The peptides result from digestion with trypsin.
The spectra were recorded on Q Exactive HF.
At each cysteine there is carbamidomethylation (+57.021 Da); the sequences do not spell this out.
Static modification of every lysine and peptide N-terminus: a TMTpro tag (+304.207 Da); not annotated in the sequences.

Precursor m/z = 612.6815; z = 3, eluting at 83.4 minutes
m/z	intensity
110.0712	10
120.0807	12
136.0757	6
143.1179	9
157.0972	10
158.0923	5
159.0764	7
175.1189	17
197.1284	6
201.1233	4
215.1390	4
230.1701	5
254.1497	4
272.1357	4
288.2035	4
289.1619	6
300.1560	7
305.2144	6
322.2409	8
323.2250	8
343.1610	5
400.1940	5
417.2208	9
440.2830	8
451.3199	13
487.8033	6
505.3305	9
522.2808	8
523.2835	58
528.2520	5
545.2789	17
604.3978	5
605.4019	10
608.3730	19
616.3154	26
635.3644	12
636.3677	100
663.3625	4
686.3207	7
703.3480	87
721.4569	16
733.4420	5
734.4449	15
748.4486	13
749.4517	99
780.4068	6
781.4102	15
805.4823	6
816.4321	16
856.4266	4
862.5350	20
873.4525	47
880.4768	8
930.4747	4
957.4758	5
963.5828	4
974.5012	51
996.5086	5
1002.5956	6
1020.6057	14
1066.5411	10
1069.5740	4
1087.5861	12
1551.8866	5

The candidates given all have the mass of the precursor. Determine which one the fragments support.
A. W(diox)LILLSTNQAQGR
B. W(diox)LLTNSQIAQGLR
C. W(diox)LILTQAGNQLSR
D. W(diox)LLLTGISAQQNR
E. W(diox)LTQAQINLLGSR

W(diox)LLLTGISAQQNR, choice D.

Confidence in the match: 0.90
What each peak is: 636.3677 -> b2 | 749.4517 -> b3 | 703.3480 -> y6 | 523.2835 -> b1 | 974.5012 -> y9 | 873.4525 -> y8 | 616.3154 -> y5 | 862.5350 -> b4 | 608.3730 -> a2 | 545.2789 -> y4 | 175.1189 -> y1 | 816.4321 -> y7 | 721.4569 -> a3 | 1020.6057 -> b6 | 1087.5861 -> y10 | 417.2208 -> y3 | 686.3207 -> y6-NH3 | 159.0764 -> int TG | 289.1619 -> y2 | 1002.5956 -> b6-H2O | 305.2144 -> intact tag | 197.1284 -> int LT-H2O | 400.1940 -> y3-NH3 | 528.2520 -> y4-NH3 | 158.0923 -> y1-NH3 | 957.4758 -> y9-NH3 | 963.5828 -> b5 | 272.1357 -> y2-NH3 | 1069.5740 -> y10-H2O | 856.4266 -> y8-NH3 | 215.1390 -> int LT | 201.1233 -> int IS